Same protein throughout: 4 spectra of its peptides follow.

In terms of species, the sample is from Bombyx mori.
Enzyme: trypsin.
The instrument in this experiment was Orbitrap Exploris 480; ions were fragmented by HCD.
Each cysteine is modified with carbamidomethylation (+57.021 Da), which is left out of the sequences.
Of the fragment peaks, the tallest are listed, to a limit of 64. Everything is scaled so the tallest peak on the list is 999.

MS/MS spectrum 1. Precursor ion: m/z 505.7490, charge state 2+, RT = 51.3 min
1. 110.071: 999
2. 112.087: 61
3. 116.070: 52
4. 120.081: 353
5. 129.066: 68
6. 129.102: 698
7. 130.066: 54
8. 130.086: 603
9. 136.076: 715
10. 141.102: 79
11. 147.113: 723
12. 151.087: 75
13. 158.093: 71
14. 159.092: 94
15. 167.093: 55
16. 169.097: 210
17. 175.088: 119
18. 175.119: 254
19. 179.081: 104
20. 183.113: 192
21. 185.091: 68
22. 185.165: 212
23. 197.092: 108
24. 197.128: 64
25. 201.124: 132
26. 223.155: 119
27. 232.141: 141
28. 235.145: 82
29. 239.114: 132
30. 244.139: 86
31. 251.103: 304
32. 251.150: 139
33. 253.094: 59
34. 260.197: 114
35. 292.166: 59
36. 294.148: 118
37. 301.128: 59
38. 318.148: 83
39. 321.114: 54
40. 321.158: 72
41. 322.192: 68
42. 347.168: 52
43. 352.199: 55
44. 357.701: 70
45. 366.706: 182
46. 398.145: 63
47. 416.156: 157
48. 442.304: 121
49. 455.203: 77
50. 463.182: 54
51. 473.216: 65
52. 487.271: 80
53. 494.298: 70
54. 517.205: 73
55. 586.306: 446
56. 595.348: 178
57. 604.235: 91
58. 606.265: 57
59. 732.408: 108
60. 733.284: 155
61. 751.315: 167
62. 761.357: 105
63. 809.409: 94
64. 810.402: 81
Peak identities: 110.071 -> imm(H), 120.081 -> imm(F), 129.102 -> y1-H2O, 130.086 -> y1-NH3, 136.076 -> imm(Y), 147.113 -> y1, 239.114 -> internal HT, 251.103 -> a2, 260.197 -> y2, 301.128 -> internal YH, 357.701 -> y6-H2O++, 366.706 -> y6++, 398.145 -> b3-H2O, 416.156 -> b3, 473.216 -> internal HTSF, 494.298 -> y4, 517.205 -> b4, 595.348 -> y5, 604.235 -> b5, 732.408 -> y6, 751.315 -> b6
Leading candidate: DYHTSFIK
P(correct): 99%
Could also be: none in contention

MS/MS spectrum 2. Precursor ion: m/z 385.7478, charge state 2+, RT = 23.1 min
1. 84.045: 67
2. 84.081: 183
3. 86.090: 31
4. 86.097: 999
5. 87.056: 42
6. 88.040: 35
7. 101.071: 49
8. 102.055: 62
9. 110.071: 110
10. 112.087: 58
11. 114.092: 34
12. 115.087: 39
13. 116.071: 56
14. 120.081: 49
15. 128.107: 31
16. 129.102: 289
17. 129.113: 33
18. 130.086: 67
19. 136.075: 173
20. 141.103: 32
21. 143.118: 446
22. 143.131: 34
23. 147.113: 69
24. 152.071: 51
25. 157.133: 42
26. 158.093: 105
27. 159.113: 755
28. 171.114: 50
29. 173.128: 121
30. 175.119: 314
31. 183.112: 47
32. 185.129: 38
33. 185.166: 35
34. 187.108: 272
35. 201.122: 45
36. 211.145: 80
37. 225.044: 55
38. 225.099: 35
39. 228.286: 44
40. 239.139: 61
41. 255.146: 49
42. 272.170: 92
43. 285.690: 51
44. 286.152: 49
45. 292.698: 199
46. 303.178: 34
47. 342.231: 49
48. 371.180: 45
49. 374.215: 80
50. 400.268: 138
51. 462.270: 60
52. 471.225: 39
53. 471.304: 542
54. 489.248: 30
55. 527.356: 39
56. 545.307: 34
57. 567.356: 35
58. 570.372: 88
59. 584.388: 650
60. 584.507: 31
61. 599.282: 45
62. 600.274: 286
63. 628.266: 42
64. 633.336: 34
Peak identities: 84.081 -> imm(K-NH3), 86.097 -> imm(L/I), 112.087 -> imm(R-NH3), 129.113 -> imm(R), 157.133 -> internal IA-CO, 158.093 -> y1-NH3, 159.113 -> a2, 175.119 -> y1, 185.129 -> internal IA, 187.108 -> b2, 255.146 -> y2-NH3, 272.170 -> y2, 292.698 -> y5++, 342.231 -> y6++, 400.268 -> y3, 471.304 -> y4, 567.356 -> y5-NH3, 584.388 -> y5
Leading candidate: SVIAKPR
P(correct): 99%
Could also be: none in contention

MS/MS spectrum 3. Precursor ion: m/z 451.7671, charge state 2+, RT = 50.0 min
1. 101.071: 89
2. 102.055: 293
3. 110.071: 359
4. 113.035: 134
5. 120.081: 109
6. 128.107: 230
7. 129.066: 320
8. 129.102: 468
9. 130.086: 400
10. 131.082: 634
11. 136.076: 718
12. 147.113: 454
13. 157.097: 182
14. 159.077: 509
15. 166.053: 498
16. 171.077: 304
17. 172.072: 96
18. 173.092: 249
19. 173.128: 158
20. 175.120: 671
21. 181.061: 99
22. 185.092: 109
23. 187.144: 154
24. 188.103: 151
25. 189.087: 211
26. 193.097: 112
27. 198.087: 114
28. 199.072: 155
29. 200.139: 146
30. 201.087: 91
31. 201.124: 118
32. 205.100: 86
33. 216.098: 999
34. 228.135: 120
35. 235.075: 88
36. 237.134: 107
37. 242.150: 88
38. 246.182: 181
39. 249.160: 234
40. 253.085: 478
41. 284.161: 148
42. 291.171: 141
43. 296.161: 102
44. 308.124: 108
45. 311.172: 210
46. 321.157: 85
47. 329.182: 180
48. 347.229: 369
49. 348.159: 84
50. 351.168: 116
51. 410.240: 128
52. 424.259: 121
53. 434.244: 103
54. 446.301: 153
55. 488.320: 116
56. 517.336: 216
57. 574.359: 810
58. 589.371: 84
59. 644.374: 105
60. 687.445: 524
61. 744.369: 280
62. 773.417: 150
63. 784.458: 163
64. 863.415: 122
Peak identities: 129.102 -> y1-H2O, 130.086 -> y1-NH3, 147.113 -> y1, 188.103 -> a2, 198.087 -> b2-H2O, 199.072 -> b2-NH3, 216.098 -> b2, 228.135 -> internal GAV, 242.150 -> internal LGA, 246.182 -> y2, 311.172 -> b3-H2O, 329.182 -> b3, 347.229 -> y3, 446.301 -> y4, 517.336 -> y5, 574.359 -> y6, 687.445 -> y7, 784.458 -> y8-NH3
Leading candidate: TNLGAVTVK
P(correct): 99%
Could also be: none in contention

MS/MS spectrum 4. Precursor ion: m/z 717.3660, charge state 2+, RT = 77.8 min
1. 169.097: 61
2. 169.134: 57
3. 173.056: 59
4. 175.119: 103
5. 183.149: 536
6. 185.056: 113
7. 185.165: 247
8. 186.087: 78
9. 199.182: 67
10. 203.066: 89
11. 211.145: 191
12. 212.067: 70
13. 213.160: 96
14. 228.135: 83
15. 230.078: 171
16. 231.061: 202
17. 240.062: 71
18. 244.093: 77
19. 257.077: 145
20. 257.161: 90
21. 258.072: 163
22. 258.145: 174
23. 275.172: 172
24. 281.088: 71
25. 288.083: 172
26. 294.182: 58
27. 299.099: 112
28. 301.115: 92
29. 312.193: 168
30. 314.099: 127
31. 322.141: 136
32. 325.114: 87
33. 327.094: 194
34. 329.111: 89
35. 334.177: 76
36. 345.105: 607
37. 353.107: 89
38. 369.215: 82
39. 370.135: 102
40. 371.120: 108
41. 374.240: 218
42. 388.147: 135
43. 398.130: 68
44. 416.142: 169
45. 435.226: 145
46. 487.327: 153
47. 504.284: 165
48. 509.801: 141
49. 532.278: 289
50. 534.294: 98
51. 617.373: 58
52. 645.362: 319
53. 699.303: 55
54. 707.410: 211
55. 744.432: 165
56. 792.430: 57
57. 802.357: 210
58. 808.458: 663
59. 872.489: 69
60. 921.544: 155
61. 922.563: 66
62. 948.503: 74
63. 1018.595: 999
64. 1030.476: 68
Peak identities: 169.097 -> internal AP, 173.056 -> internal DG, 183.149 -> internal PI-CO, 185.165 -> internal IV-CO, 186.087 -> internal GGA, 203.066 -> a2, 211.145 -> internal PI, 213.160 -> internal IV, 228.135 -> internal VQ, 230.078 -> internal DGG, 231.061 -> b2, 257.161 -> y2-H2O, 258.145 -> y2-NH3, 275.172 -> y2, 288.083 -> b3, 294.182 -> internal PIT-H2O, 301.115 -> internal DGGA, 312.193 -> internal PIT, 322.141 -> internal TGY, 327.094 -> b4-H2O, 334.177 -> internal GYI, 345.105 -> b4, 369.215 -> internal PITG, 374.240 -> y3, 388.147 -> a5, 398.130 -> b5-H2O, 416.142 -> b5, 435.226 -> internal ITGY, 487.327 -> y4, 504.284 -> internal YIVQ, 509.801 -> y9++, 532.278 -> internal PITGY, 645.362 -> internal PITGYI, 707.410 -> y6, 808.458 -> y7, 921.544 -> y8, 1018.595 -> y9
Leading candidate: DDGGAPITGYIVQK
P(correct): 99%
Could also be: none in contention

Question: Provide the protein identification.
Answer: Hemolin (A0A8R2M820).